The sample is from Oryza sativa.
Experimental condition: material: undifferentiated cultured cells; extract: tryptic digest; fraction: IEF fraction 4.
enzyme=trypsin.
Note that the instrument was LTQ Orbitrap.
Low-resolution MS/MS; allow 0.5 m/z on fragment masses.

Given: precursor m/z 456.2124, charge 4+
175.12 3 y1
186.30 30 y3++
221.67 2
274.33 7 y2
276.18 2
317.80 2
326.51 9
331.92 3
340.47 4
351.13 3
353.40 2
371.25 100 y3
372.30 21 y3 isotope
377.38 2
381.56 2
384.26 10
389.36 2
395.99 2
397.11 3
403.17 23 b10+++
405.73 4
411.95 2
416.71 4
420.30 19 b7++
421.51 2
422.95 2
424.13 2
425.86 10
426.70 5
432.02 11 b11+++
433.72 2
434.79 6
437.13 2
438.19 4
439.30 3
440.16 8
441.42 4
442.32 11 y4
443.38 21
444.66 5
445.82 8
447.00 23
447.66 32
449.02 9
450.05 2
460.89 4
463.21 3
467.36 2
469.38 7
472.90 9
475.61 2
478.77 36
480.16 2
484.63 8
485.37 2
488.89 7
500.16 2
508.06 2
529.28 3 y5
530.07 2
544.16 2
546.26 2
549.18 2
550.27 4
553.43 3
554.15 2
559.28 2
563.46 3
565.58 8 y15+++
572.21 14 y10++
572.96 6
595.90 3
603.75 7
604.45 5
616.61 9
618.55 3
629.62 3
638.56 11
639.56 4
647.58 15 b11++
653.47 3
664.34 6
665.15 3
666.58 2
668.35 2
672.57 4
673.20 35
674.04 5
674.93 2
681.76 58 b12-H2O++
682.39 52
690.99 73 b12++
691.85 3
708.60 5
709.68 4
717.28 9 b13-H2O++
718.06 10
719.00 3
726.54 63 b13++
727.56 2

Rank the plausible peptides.
KHENGIC[Carbamidomethyl]HDDSSAPVR
Assignment confidence: secure
Other possibilities: -